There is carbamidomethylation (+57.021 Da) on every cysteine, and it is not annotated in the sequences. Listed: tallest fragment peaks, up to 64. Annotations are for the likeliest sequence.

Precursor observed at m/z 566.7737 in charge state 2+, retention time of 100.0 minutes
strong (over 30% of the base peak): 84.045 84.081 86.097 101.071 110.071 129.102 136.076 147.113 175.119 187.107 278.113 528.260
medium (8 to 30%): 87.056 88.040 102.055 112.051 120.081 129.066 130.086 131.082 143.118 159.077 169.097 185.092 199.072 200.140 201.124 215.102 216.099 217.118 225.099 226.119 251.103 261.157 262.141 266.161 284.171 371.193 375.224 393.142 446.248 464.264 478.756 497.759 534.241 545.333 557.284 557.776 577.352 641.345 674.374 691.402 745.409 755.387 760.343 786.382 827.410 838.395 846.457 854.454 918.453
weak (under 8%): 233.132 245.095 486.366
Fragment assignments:
147.113,y1 +K
284.171,y2 +H
528.260,y4 +PM(ox)
641.345,y5 +L
755.387,y6 +N
918.453,y7 +Y
215.102,b2 +VD
129.102,y1-H2O
130.086,y1-NH3
266.161,y2-H2O
464.264,y4-CH4SO
854.454,y7-CH4SO
187.107,a2
557.776,prec-H2O^2
393.142,internal-DYN
84.081,imm K-NH3
86.097,imm L/I
87.056,imm N
88.040,imm D
110.071,imm H
136.076,imm Y
Candidate peptides:
1. VDYNLPM(ox)HK (0.90)
PTMs: oxidation on M7
Monoisotopic mass: 1131.5383 Da
Error: -4.8 ppm
Bonds covered: 6 of 8
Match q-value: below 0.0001
Protein match: Ribosomal protein L4 (rpl4, Q7ZW95)
Position in protein: 275-283
Taxon: Danio rerio
Precursor neutral mass: 1131.533 Da
Residues the ladder does not order: V1-D2, P6-M7

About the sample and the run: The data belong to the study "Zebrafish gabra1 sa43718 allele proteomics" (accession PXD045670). Sample source (organism): Danio rerio. TCA precipitation, PreOmics iST tryptic digestion, C18 nanoLC (180 min gradient), Q Exactive Plus DDA top10 positive mode, label-free spectral counts. Sample conditions: material: whole brain homogenate. Proteins were subjected to digestion with trypsin.